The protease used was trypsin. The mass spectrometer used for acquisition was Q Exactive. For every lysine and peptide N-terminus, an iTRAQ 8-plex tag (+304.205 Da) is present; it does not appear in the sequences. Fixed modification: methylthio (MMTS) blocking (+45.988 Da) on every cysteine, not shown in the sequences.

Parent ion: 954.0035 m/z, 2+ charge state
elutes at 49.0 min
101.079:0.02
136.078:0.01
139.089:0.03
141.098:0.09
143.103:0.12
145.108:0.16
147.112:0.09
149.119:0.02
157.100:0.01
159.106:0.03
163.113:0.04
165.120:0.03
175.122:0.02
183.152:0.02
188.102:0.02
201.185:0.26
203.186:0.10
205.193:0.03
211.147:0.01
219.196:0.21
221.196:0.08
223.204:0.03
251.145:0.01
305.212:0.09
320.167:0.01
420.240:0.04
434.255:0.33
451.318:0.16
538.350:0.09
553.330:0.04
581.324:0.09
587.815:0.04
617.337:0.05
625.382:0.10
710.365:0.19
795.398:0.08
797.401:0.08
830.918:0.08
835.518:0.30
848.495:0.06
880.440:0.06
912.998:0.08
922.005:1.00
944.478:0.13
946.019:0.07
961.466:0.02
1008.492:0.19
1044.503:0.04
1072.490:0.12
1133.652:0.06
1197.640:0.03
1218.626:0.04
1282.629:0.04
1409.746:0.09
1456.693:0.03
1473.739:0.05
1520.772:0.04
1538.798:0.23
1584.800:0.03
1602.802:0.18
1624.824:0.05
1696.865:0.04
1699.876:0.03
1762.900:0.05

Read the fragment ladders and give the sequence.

The precursor m/z of 954.0035 at charge 2+ translates to a neutral mass of 1905.992 Da.

Starting from water plus a proton (19.018), the y series reads from the C-terminus:
y1 451.318: +432.300 = K(+304.21)
y2 538.350: +87.032 = S
y3 625.382: +87.032 = S
y5 835.518: +210.136 = a gap (could be L/I + P, in either order)
y ion 1197.640: +362.122 = residues not identified by this step
Mass difference, last y ion to MH+: 709.36 = residues not identified by this step

The b series is read from the N-terminus and starts from a proton (1.007):
b1 434.255: +433.248 = E with the terminal +304.21
b2 581.324: +147.069 = F
b3 710.365: +129.041 = E
b4 797.401: +87.036 = S
b6 1072.490: +275.089 = a gap (could be M(+15.99) + Q, in either order)
b8 1282.629: +210.139 = a gap (could be L/I + P, in either order)
b10 1456.693: +174.064 = a gap consistent with S + S
Spacing between the final b ion and MH+ minus water: 432.30 = K(+304.21)

Partial sequence: EFES<gap 275.089><gap 210.139>SSK.

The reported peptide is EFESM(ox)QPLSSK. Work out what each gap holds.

275.089 = M(ox)Q (calculated 275.094)
210.139 = PL (calculated 210.137)
Calculated mass 1905.997 Da; observed 1905.992 Da.

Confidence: 99%
Annotated peaks:
  451.318 y1
  538.350 y2
  625.382 y3
  835.518 y5
  1197.640 y8
  434.255 b1
  581.324 b2
  710.365 b3
  797.401 b4
  1072.490 b6
  1282.629 b8
  1456.693 b10
  1133.652 y8-64
  880.440 b5-64
  1008.492 b6-64
  1218.626 b8-64
  553.330 a2
  1044.503 a6
  922.005 precursor-64^2
  305.212 whole tag